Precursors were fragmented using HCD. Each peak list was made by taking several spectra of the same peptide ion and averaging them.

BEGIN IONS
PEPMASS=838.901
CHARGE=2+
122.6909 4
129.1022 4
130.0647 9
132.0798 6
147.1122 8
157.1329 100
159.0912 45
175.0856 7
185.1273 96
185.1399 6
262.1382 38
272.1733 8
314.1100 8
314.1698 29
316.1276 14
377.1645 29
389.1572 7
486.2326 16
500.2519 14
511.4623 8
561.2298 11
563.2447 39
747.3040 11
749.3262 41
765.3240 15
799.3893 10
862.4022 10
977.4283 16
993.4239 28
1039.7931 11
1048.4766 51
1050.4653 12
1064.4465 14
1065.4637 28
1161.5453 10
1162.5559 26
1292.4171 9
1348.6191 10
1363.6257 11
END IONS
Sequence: ALEW[+15.9949]LADIWWDDK
Certainty: 0.90
Competing matches: ALEWLADIW[+15.9949]WDDK [0.10]
Mods: oxidation on W4
What each peak is, assuming the first: 129.1022 -> y1-18, 147.1122 -> y1, 157.1329 -> a2, 159.0912 -> immonium W, 185.1273 -> b2, 262.1382 -> y2, 314.1698 -> b3, 377.1645 -> y3, 486.2326 -> internal ADIW, 563.2447 -> y4, 749.3262 -> y5, 862.4022 -> y6, 977.4283 -> y7, 1048.4766 -> y8, 1161.5453 -> y9, 1363.6257 -> y10